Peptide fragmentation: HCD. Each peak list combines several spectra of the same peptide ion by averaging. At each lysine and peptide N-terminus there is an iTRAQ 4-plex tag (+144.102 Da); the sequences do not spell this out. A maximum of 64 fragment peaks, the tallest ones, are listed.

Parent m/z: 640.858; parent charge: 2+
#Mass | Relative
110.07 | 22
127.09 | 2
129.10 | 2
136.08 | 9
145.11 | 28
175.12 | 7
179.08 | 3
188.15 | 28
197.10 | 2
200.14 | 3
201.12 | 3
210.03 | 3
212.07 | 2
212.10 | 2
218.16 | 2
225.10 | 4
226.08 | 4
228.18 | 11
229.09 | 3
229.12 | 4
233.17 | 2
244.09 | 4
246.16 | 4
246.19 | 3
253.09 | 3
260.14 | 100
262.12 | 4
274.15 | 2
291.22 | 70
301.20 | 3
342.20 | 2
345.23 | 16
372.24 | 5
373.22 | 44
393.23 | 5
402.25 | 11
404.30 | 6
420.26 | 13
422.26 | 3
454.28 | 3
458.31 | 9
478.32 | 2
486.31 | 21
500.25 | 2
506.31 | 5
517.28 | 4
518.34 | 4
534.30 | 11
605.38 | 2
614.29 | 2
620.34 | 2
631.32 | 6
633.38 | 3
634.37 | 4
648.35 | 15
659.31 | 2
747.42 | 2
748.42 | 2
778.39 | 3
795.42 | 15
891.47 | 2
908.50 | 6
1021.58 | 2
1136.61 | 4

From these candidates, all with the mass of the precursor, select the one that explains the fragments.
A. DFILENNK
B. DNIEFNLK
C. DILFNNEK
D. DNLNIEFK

(C)

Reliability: 0.99
Peak annotations:
  260.14 b1
  291.22 y1
  373.22 b2
  145.11 cleaved tag
  486.31 b3
  345.23 a2
  795.42 y5
  648.35 y4
  420.26 y2
  534.30 y3
  402.25 y2-18
  458.31 a3
  908.50 y6
  631.32 y4-17
  262.12 FN internal
  226.08 NE-18 internal
  244.09 NE internal
  517.28 y3-17
  229.09 NN internal
  778.39 y5-17
  633.38 b4
  1021.58 y7
  891.47 y6-17
  747.42 b5
  605.38 a4